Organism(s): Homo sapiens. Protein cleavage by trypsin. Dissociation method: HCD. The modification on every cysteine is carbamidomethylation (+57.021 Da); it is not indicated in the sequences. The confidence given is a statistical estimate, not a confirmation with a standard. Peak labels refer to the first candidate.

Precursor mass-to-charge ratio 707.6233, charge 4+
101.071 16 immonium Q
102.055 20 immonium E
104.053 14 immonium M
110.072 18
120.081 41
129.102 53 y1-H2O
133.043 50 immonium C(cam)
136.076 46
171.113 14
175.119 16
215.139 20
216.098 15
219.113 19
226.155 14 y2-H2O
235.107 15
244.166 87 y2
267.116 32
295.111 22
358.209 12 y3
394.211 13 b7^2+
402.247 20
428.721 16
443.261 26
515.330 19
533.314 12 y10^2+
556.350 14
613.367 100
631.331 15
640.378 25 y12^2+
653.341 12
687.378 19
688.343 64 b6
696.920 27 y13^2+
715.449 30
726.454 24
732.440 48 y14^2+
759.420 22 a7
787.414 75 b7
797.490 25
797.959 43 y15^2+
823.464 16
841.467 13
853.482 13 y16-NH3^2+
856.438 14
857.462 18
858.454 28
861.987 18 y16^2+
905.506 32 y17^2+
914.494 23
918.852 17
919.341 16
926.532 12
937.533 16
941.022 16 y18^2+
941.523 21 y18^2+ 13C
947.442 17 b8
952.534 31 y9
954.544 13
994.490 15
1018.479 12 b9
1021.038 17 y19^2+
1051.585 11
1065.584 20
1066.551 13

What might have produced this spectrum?
1. RLEMTGVCASQMALTLLGGPNRLNPK: 99%

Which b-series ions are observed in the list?
b6, b7, b8 and b9.